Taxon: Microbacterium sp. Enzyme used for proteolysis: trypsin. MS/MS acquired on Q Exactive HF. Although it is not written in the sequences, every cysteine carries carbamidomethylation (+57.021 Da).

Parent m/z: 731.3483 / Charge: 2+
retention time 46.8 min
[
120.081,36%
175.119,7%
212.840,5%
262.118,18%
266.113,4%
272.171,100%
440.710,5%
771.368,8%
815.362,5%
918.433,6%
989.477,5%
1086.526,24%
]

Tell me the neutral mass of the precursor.
M = (m/z − 1.00728) × 2 = 1460.682 Da.

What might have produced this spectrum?
FNNPAFQQQDPR, 0.99

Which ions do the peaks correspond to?
  175.119 y1
  272.171 y2
  771.368 y6
  918.433 y7
  989.477 y8
  1086.526 y9
  262.118 b2
  120.081 immonium F

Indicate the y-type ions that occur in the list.
y1, y2, y6, y7, y8 and y9.

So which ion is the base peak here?
m/z 272.171 is identified as y2, representing the last 2 residues (PR), charge 1+.